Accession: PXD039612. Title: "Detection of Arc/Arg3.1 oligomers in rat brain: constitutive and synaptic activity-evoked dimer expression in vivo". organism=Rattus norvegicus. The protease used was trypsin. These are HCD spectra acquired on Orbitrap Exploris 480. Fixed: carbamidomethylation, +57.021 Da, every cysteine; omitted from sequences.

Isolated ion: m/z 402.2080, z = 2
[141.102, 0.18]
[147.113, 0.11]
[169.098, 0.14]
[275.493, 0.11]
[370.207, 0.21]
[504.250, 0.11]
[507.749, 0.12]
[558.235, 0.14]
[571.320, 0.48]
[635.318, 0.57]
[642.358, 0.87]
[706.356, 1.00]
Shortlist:
  PANQM[Oxidation]VK (near certain, 98%)
Modified residues: oxidation on M5
Formula: C33H58N10O11S
Error: +0.9 ppm
Cleavages seen: 4 of 6
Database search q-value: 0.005
Neutral mass: 802.401 Da
Peaks accounted for: a2 (141.102) | y1 (147.113) | b2 (169.098) | p-CH4SO 2+ (370.207) | y4-NH3 (504.250) | b5 (558.235) | y5-CH4SO (571.320) | y5 (635.318) | y6-CH4SO (642.358) | y6 (706.356)